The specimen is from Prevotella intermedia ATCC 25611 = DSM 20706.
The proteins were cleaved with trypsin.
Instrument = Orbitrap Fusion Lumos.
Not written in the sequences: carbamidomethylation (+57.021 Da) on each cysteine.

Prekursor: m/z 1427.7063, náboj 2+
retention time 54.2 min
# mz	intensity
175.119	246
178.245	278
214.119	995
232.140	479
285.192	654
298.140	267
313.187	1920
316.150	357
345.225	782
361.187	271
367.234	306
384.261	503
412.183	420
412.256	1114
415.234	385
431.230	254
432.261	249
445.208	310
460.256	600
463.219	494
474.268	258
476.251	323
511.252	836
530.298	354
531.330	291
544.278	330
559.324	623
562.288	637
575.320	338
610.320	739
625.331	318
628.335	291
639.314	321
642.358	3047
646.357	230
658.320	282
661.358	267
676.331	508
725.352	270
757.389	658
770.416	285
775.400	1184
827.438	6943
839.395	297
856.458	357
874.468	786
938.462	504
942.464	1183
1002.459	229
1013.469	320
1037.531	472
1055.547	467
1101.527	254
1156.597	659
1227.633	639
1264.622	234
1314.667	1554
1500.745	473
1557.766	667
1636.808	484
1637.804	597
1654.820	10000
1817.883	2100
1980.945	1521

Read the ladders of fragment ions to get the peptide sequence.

A neutral mass of 2853.398 Da follows from the precursor at m/z 1427.7063 with charge 2+.

y ladder from the C-terminus, baseline water + proton = 19.018:
y1 175.119: +156.101 = R
y2 232.140: +57.021 = G
y3 345.225: +113.085 = L/I
y4 474.268: +129.043 = E
y6 642.358: +168.090 = a mass that would fit A + P
y7 770.416: +128.058 = Q
y8 827.438: +57.022 = G
y9 942.464: +115.026 = D
y10 1055.547: +113.083 = L/I
y11 1156.597: +101.050 = T
y12 1227.633: +71.036 = A
y13 1314.667: +87.034 = S
y14 1500.745: +186.078 = W
y15 1557.766: +57.021 = G
y16 1654.820: +97.054 = P
y17 1817.883: +163.063 = Y
y18 1980.945: +163.062 = Y
From the last y ion to the whole peptide (MH+): 873.46 = a gap of unknown composition

b ions, from the N-terminus, starting at a proton (1.007):
b(n) 214.119: +213.112 = a mass that would fit G + R, or N + V
b(n) 313.187: +99.068 = V
b(n) 412.256: +99.069 = V
b(n) 559.324: +147.068 = F
b(n) 646.357: +87.033 = S
b(n) 775.400: +129.043 = E
b(n) 874.468: +99.068 = V
b(n) 1037.531: +163.063 = Y

Reading, N- to C-terminus: <213.112>VVFSEVYYPGWSATLDGQ<168.090>ELGR (unresolved stretches are given as masses). Each L may be isoleucine.

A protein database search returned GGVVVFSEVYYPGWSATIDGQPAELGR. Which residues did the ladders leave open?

213.112 = GGV (calculated 213.111)
168.090 = PA (calculated 168.090)
Its calculated mass is 2853.397 Da, and the precursor gives 2853.398.

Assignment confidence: 0.99
Identified fragments:
- y1, 175.12
- y2, 232.14
- y3, 345.23
- y4, 474.27
- y6, 642.36
- y7, 770.42
- y8, 827.44
- y9, 942.46
- y10, 1055.55
- y11, 1156.60
- y12, 1227.63
- y13, 1314.67
- y14, 1500.75
- y15, 1557.77
- y16, 1654.82
- y17, 1817.88
- y18, 1980.95
- b3, 214.12
- b4, 313.19
- b5, 412.26
- b6, 559.32
- b7, 646.36
- b8, 775.40
- b9, 874.47
- b10, 1037.53
- y6-NH3, 625.33
- y16-H2O, 1636.81
- y16-NH3, 1637.80
- b8-H2O, 757.39
- b9-H2O, 856.46
- a4, 285.19
- a5, 384.26
- a6, 531.33
- internal PAE, 298.14
- internal SEV, 316.15
- internal VFSE, 463.22